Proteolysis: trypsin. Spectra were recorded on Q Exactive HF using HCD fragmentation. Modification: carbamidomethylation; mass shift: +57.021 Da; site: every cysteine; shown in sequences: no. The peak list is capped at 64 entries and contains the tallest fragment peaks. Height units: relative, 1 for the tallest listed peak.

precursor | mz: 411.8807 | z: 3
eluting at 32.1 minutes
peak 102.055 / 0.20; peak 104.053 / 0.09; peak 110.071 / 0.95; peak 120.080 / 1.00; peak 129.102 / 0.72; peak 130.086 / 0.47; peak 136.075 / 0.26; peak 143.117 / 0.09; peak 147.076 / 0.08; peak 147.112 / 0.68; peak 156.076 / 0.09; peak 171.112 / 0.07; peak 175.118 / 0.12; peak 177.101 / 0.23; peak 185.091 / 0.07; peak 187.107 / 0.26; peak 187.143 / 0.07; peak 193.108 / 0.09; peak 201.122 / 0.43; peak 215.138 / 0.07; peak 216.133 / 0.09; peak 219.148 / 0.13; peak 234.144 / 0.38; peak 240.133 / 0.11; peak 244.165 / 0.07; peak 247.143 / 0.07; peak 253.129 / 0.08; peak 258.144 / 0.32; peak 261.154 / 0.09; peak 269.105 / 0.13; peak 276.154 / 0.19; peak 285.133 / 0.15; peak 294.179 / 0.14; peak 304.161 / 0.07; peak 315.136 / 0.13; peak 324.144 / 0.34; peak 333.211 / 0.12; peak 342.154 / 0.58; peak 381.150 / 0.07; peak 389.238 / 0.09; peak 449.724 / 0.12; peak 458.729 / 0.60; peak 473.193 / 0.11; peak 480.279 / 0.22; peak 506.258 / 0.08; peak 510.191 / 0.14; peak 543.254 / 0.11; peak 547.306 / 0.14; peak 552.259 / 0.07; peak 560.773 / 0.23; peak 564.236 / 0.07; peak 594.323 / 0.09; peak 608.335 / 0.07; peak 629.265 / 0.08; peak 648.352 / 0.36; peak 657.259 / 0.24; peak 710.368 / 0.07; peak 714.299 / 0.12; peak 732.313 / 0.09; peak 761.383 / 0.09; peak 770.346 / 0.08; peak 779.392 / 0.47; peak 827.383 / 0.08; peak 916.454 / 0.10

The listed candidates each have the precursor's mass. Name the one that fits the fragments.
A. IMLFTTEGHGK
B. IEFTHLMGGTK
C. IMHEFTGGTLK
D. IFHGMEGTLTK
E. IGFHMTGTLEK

Choice E (IGFHMTGTLEK). A count of matched b and y ions gives 2 for A, 2 for B, 2 for C, 4 for D and 10 for E.

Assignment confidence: confident
Peaks accounted for: imm. F at 120.080 | imm. H at 110.071 | y1-H2O at 129.102 | y1 at 147.112 | y8 2+ at 458.729 | int(GFH) at 342.154 | y7 at 779.392 | y1-NH3 at 130.086 | y6 at 648.352 | y2-H2O at 258.144 | y10 2+ at 560.773 | imm. E at 102.055 | y2 at 276.154 | int(FH) at 285.133 | y5 at 547.306 | int(HM) at 269.105 | y8-H2O 2+ at 449.724 | int(GFHM) at 473.193 | y8 at 916.454 | y3 at 389.238 | imm. M at 104.053 | y7-H2O at 761.383 | a2 at 143.117 | b8-H2O at 827.383 | b2 at 171.112 | y10-NH3 2+ at 552.259 | int(TL-CO) at 187.143 | int(TL) at 215.138